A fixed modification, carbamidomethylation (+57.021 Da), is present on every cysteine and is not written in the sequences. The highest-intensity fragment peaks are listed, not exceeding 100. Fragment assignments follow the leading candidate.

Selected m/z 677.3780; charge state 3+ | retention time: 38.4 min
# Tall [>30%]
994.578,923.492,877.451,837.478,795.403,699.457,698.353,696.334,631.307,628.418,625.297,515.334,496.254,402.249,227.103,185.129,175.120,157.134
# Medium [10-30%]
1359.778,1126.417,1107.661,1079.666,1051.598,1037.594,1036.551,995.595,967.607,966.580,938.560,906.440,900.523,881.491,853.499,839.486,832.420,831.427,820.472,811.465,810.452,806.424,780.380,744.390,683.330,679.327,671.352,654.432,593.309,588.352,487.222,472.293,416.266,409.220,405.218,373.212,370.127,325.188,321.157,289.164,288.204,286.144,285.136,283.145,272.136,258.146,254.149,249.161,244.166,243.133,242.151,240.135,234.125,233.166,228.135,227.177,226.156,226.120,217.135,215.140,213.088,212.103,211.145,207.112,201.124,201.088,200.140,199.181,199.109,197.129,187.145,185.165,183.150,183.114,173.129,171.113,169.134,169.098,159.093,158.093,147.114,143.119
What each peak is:
  175.120 y1
  696.334 y6
  157.134 a2
  923.492 y17 2+
  795.403 y7
  496.254 y4
  994.578 b10
  185.129 b2
  625.297 y5
  837.478 y15 2+
  966.580 a10
  158.093 y1-NH3
  881.491 b9
  242.151 b3
  1107.661 b11
  321.157 y2-NH3
  1079.666 a11
  671.352 b7
  906.440 y8-NH3
  1359.778 y12
  853.499 a9
  811.465 b16 2+
  1036.551 y9
  286.144 internal LGD
  409.220 y3
Peptide call: ALGDSARPILLQVAESAYR (confidence 0.99)
Mods: none
Molecular formula: C89H148N26O28
Precursor error: +8.1 ppm
Explained intensity: 37%
Bond coverage: 13 of 18
Protein match: Electrogenic aspartate/glutamate antiporter SLC25A13, mitochondrial (SLC25A13, A0A286XNQ1)
Species: Cavia porcellus
Observed mass: 2029.112 Da
Residues whose order the peaks leave open: A1-L2, S5-R7, P8-I9, A17-Y18

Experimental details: Species in the dataset: Rattus norvegicus and Cavia porcellus. Whole cochlea protein extraction, SDS-PAGE separation (about 90 µg protein), in-gel trypsin digestion of gel slices; nanoLC (UltiMate 3000) on Q Exactive Orbitrap, data-dependent top-10 MS/MS, label-free. Sample details: run type: fraction series; material: cochlea (whole tissue); health: healthy; extract: SDS-PAGE in-gel trypsin digest; fraction: gel slice 4. Protein cleavage by trypsin. Spectra were recorded on Q Exactive using HCD fragmentation.